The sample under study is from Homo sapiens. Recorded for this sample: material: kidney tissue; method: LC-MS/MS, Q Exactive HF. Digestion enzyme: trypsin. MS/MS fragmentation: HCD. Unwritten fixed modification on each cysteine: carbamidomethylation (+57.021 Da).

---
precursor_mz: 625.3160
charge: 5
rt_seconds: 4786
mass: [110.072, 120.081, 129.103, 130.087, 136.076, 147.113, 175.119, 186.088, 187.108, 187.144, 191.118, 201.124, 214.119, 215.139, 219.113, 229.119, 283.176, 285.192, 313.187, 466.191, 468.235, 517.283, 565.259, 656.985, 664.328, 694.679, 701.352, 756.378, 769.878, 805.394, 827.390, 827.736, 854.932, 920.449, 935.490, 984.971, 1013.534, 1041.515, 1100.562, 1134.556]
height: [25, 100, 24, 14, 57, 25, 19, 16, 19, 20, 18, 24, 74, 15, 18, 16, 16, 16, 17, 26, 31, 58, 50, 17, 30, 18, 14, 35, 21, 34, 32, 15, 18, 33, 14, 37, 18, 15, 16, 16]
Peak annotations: {"y(1) +K": 147.11, "y(8)++": 468.24, "y(12)++": 701.35, "y(13)++ +H": 769.88, "y(14)++ +A": 805.39, "y(15)++ +V": 854.93, "y(16)++ +M": 920.45, "y(17)++ +E": 984.97, "y(17)+++": 656.99, "y(18)++ +L": 1041.52, "y(18)+++": 694.68, "y(22)+++": 827.74, "b(3) +GGV": 214.12, "b(4) +V": 313.19, "y(1)-H2O": 129.10, "y(1)-NH3": 130.09, "a(4)": 285.19, "NA internal": 186.09, "TI-CO internal": 187.14, "IS internal": 201.12, "TI internal": 215.14, "ID internal": 229.12, "Imm-H": 110.07}
Suggested sequence: GGVVGGTIDVNALEMVAHISEHPNQQPSHK as its M+1 isotope
Probability: 90%
Molecular formula: C133H213N41O44S
Theoretical neutral mass: 3120.5411 Da
Bond coverage: 12 of 29